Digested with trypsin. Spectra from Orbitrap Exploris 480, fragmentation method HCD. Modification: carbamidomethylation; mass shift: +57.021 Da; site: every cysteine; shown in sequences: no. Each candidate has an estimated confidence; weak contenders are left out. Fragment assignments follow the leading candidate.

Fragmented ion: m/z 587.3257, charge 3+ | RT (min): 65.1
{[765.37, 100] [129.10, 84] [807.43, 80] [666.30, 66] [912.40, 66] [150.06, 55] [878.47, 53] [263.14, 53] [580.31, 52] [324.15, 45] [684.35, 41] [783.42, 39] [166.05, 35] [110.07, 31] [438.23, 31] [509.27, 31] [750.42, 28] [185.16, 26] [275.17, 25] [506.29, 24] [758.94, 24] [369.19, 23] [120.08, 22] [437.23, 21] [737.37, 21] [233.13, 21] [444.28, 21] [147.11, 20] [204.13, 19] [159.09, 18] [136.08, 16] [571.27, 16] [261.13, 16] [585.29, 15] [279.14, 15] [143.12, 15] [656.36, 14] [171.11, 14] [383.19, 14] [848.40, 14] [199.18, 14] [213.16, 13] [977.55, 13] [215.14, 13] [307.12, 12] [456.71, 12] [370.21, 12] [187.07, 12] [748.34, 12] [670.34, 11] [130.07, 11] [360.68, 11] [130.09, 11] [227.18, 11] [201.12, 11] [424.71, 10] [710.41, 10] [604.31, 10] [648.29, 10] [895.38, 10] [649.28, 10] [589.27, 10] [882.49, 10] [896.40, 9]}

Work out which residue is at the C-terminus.
Lysine, i.e. K.

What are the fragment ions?
147.11,y1
204.13,y2
275.17,y3
438.23,y4
509.27,y5
580.31,y6
750.42,y8
807.43,y9
878.47,y10
977.55,y11
227.18,b2
684.35,b7
783.42,b8
882.49,b9
129.10,y1-H2O
130.09,y1-NH3
199.18,a2
656.36,a7
136.08,imm. Y

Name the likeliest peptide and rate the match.
- ILAEEGAVVAGGLAAYAGK	firm, 99%